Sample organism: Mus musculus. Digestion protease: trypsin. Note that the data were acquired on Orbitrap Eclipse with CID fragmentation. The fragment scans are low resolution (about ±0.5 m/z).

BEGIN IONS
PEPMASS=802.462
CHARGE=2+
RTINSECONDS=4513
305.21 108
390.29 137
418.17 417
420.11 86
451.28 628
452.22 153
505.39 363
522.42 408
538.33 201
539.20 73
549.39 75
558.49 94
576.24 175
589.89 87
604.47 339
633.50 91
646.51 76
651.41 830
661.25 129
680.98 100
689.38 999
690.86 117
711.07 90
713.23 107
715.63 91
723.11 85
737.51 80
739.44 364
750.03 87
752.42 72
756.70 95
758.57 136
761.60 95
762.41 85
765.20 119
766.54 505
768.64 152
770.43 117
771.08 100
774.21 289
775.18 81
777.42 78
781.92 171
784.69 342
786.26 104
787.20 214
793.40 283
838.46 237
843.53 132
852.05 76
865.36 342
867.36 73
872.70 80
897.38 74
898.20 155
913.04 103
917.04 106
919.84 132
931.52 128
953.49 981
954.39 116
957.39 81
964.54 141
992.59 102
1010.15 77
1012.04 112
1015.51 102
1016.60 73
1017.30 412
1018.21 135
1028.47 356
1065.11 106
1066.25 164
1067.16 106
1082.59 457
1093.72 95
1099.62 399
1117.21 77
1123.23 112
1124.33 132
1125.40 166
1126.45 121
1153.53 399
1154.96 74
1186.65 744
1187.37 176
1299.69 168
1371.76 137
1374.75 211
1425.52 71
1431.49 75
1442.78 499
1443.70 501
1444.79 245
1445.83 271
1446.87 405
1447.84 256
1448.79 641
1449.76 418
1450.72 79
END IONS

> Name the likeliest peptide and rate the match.
#1 [TMTpro]-LSAYVDEAK[TMTpro] [99%]

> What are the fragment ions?
451.28: y(1); 522.42: y(2); 651.41: y(3); 766.54: y(4); 865.36: y(5); 1028.47: y(6); 1099.62: y(7); 1186.65: y(8); 418.17: b(1); 505.39: b(2); 576.24: b(3); 739.44: b(4); 838.46: b(5); 953.49: b(6); 1082.59: b(7); 1153.53: b(8); 390.29: a(1); 793.40: parent-H2O++; 452.22: y(1) iso1; 954.39: b(6) iso1

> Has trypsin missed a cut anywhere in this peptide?
No site was missed.